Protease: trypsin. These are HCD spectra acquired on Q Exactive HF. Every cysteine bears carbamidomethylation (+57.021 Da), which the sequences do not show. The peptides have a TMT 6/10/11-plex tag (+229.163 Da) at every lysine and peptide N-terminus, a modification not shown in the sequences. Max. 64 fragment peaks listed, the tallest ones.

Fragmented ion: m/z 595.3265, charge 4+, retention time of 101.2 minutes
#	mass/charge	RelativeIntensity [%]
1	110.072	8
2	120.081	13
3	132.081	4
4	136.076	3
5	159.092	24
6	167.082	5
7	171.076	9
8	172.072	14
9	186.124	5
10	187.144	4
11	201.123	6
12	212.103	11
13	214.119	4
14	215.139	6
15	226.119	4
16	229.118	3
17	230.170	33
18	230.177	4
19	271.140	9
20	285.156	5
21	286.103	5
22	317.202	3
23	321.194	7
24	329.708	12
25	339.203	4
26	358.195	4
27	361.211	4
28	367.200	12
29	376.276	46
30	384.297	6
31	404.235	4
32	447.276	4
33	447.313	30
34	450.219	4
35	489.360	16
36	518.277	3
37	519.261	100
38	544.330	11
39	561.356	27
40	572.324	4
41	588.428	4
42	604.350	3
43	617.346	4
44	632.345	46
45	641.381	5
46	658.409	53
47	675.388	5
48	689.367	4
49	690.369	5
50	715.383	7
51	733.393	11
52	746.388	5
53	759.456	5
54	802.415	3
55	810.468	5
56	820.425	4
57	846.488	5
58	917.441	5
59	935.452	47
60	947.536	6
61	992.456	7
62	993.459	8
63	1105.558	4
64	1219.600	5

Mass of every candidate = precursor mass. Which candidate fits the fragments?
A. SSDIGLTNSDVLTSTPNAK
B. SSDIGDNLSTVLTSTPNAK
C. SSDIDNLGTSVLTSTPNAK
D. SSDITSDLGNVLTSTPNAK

Which one? D, SSDITSDLGNVLTSTPNAK. Matched b and y ions per candidate: 14 for A, 14 for B, 13 for C and 17 for D.

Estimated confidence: secure
Labelled peaks: 376.276 [y1] | 447.313 [y2] | 561.356 [y3] | 658.409 [y4] | 329.708 [y4++] | 759.456 [y5] | 846.488 [y6] | 947.536 [y7] | 317.202 [b1] | 404.235 [b2] | 519.261 [b3] | 632.345 [b4] | 733.393 [b5] | 820.425 [b6] | 935.452 [b7] | 1105.558 [b9] | 1219.600 [b10] | 544.330 [y3-NH3] | 641.381 [y4-NH3] | 321.194 [y4-NH3++] | 715.383 [b5-H2O] | 802.415 [b6-H2O] | 917.441 [b7-H2O] | 604.350 [a4] | 172.072 [int. GN] | 186.124 [int. NV-CO] | 187.144 [int. IT-CO] | 201.123 [int. DI-CO] | 212.103 [int. PN] | 214.119 [int. NV] | 215.139 [int. IT] | 229.118 [int. DI] | 271.140 [int. GNV] | 285.156 [int. LGN] | 230.170 [cleaved tag]